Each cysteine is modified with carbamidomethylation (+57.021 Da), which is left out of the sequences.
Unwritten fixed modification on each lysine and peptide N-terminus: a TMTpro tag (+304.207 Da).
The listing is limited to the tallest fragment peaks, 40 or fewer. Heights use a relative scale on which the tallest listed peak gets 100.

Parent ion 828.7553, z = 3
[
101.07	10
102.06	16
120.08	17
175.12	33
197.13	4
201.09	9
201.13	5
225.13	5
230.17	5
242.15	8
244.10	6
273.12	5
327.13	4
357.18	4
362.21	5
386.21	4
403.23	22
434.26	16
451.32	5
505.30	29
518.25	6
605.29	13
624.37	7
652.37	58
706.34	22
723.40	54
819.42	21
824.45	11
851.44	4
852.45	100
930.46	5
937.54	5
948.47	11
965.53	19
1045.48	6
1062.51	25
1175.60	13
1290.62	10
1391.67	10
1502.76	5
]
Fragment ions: 175.12 is y1 +R, 403.23 is y3 +LD, 518.25 is y4 +D, 605.29 is y5 +S, 706.34 is y6 +T, 819.42 is y7 +L, 948.47 is y8 +E, 1062.51 is y9 +N, 1175.60 is y10 +I, 1290.62 is y11 +D, 1391.67 is y12 +T, 434.26 is b1 +E, 505.30 is b2 +A, 652.37 is b3 +F, 723.40 is b4 +A, 852.45 is b5 +E, 965.53 is b6 +L, 273.12 is y2-17, 386.21 is y3-17, 930.46 is y8-18, 1045.48 is y9-17, 624.37 is a3, 824.45 is a5, 937.54 is a6, 201.09 is internal AE, 242.15 is internal LQ, 244.10 is internal NE, 357.18 is internal INE, 101.07 is imm(Q), 102.06 is imm(E), 120.08 is imm(F)
Proposed sequence: EAFAELQTDINELTSDLDR
Confidence: 0.99
Other contenders: n/a
Formula: C100[13C]7H171N25[15N]2O40
Error: +3.6 ppm
Share of listed intensity explained: 93%
Bonds covered: 17 of 18
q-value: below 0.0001
Observed mass: 2483.244 Da
Order not fixed by the main ion series: L17-D18

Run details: This one is from Mus musculus. Chronic restraint stress was used to model depression in mice, and proteins of the medial prefrontal cortex were compared between stressed and control mice by TMT-labelled quantitative proteomics. Differential proteins were analysed for functional enrichment, pointing to synaptic function, autophagy and Wnt2b/beta-catenin signalling. Sample details: material: medial prefrontal cortex. Digested with trypsin. Tandem mass spectra were obtained on Orbitrap Fusion Lumos.